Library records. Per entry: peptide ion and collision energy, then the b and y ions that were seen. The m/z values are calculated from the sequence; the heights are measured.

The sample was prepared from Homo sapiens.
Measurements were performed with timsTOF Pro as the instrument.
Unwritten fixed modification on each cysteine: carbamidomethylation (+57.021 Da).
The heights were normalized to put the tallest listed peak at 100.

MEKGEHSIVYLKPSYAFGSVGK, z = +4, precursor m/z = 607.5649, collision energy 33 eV
204.134: 83.4 "y2"
261.090: 37.7 "b2"
303.203: 14.3 "y3"
356.658: 36.0 "b6++"
389.185: 34.3 "b3"
390.235: 19.4 "y4"
400.174: 36.6 "b7++"
446.207: 25.1 "b4"
447.256: 53.1 "y5"
456.716: 60.0 "b8++"
506.250: 70.8 "b9++"
506.759: 100.0 "y10++"
570.806: 28.0 "y11++"
575.249: 17.1 "b5"
587.782: 14.9 "b10++"
594.325: 52.0 "y6"
644.324: 13.1 "b11++"
665.362: 69.1 "y7"
708.880: 26.3 "y13++"
712.308: 30.3 "b6"
758.414: 28.6 "y14++"
799.340: 25.1 "b7"
800.414: 42.8 "b14++"
814.956: 16.6 "y15++"
828.425: 21.1 "y8"
858.472: 6.3 "y16++"
912.424: 13.1 "b8"
915.457: 22.3 "y9"
917.464: 35.4 "b16++"
1011.493: 25.1 "b9"
1012.510: 29.2 "y10"
1140.605: 6.3 "y11"
1174.556: 24.6 "b10"

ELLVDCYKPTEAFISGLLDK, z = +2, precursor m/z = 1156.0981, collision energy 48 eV
262.140: 100.0 "y2"
356.218: 79.6 "b3"
375.224: 48.7 "y3"
455.286: 43.4 "b4"
488.308: 50.4 "y4"
545.329: 47.8 "y5"
570.313: 24.8 "b5"
632.361: 41.6 "y6"
730.344: 46.0 "b6"
745.445: 44.2 "y7"
893.407: 8.9 "b7"
1021.502: 22.1 "b8"
1118.555: 31.9 "b9"
1290.694: 20.3 "y12"
1418.789: 9.7 "y13"

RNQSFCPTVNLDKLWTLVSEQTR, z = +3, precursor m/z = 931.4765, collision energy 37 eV
399.210: 73.7 "b3"
404.225: 68.8 "y3"
486.242: 41.3 "b4"
533.268: 13.7 "y4"
545.759: 83.7 "b9++"
560.293: 77.5 "y9++"
602.780: 100.0 "b10++"
620.300: 12.5 "y5"
633.310: 60.0 "b5"
659.322: 65.0 "b11++"
680.883: 71.2 "y11++"
719.368: 13.7 "y6"
793.341: 81.2 "b6"
832.452: 35.0 "y7"
837.425: 82.5 "b14++"
851.960: 76.3 "y14++"
930.465: 100.0 "b15++"
933.500: 32.5 "y8"
980.989: 43.8 "b16++"
1000.544: 51.3 "y17++"
1037.531: 28.8 "b17++"
1087.065: 12.5 "b18++"
1090.510: 46.2 "b9"
1119.579: 28.8 "y9"
1204.553: 70.0 "b10"
1232.663: 13.7 "y10"
1259.131: 56.2 "b21++"
1432.664: 30.0 "b12"

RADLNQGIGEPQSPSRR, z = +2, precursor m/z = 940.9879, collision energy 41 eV
343.172: 85.7 "b3"
456.257: 87.7 "b4"
515.305: 100.0 "y4"
570.299: 46.9 "b5"
827.448: 73.5 "y7"

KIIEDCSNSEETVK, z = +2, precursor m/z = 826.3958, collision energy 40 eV
242.186: 83.3 "b2"
355.270: 89.4 "b3"
476.271: 80.3 "y4"
484.313: 15.1 "b4"
599.340: 40.9 "b5"
605.314: 62.1 "y5"
759.371: 19.7 "b6"
806.389: 62.1 "y7"
846.403: 31.8 "b7"
893.421: 16.7 "y8"
960.445: 100.0 "b8"
1053.452: 66.7 "y9"
1168.479: 30.3 "y10"
1176.520: 30.3 "b10"
1297.521: 39.4 "y11"
1305.563: 100.0 "b11"
1410.605: 57.6 "y12"

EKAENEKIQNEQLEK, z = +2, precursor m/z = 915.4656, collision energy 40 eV
276.155: 69.8 "y2"
329.182: 33.3 "b3"
389.239: 88.9 "y3"
458.225: 42.8 "b4"
572.267: 57.1 "b5"
646.341: 100.0 "y5"
701.310: 15.9 "b6"
760.384: 63.5 "y6"
829.405: 15.9 "b7"
888.442: 42.8 "y7"
942.489: 31.7 "b8"
1001.526: 38.1 "y8"
1184.591: 42.8 "b10"

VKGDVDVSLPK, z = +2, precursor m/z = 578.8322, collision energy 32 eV
228.171: 81.4 "b2"
244.166: 92.1 "y2"
285.192: 39.2 "b3"
357.250: 65.7 "y3"
400.219: 53.9 "b4"
444.282: 57.9 "y4"
499.287: 71.6 "b5"
543.350: 100.0 "y5"
614.314: 58.8 "b6"
658.377: 26.5 "y6"
713.383: 55.9 "b7"
757.445: 35.3 "y7"
800.415: 57.9 "b8"
872.472: 27.4 "y8"
913.499: 66.7 "b9"
929.494: 90.2 "y9"
1057.589: 25.5 "y10"